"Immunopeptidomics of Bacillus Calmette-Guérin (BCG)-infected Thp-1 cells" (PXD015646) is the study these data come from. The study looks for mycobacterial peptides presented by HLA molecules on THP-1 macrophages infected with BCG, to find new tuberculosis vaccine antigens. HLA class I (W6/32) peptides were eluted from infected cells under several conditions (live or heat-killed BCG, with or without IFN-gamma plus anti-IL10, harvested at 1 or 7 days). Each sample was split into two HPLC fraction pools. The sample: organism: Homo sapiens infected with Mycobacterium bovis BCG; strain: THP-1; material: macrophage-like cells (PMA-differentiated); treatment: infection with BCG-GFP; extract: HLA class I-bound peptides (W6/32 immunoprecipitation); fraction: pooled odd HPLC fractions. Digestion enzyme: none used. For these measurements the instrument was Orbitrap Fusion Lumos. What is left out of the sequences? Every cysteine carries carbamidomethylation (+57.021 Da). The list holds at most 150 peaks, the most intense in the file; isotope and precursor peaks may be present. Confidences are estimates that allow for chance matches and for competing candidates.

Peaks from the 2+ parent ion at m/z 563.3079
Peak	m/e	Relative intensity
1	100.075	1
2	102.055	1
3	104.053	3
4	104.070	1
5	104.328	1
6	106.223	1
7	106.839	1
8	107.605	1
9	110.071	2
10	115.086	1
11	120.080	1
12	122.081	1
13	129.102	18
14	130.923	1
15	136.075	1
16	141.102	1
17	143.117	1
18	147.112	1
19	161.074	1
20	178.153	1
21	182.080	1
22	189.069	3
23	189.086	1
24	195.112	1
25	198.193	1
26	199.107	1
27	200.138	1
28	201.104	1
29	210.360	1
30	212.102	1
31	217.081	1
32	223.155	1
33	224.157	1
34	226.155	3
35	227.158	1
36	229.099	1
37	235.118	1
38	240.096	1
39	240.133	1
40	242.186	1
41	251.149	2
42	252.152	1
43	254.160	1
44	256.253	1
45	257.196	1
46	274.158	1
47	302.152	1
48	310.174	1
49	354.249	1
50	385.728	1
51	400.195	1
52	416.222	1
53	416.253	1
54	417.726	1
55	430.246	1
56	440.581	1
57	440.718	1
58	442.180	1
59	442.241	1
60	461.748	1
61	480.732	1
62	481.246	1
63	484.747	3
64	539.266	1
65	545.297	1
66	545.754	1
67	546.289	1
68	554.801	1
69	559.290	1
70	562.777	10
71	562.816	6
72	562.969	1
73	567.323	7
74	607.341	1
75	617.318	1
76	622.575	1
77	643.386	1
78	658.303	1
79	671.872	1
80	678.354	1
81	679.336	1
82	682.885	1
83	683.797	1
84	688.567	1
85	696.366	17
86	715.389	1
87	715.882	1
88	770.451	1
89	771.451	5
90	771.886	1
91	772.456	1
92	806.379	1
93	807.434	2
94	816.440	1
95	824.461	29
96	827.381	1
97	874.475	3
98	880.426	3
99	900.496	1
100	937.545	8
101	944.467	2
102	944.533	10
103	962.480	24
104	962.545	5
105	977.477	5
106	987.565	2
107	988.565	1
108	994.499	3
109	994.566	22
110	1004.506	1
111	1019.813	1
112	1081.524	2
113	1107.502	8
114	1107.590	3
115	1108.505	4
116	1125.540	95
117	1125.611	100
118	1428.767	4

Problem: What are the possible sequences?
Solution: {"MGIKETRKY": 0.99}

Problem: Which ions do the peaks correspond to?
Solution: 102.055 immonium E, 104.053 immonium M, 136.075 immonium Y, 161.074 a2, 182.080 y1, 189.069 b2, 274.158 a3, 302.152 b3, 310.174 y2, 430.246 b4, 559.290 b5, 567.323 y4, 678.354 y5-H2O, 679.336 y5-NH3, 696.366 y5, 807.434 y6-NH3, 816.440 b7, 824.461 y6, 937.545 y7, 944.533 b8, 994.566 y8, 1125.611 p

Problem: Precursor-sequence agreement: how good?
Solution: The error is 0.0 ppm, given a calculated m/z of 563.3079.

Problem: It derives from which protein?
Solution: Large ribosomal subunit protein uL24m (MRPL24, Q96A35, Homo sapiens), residues 202 to 210.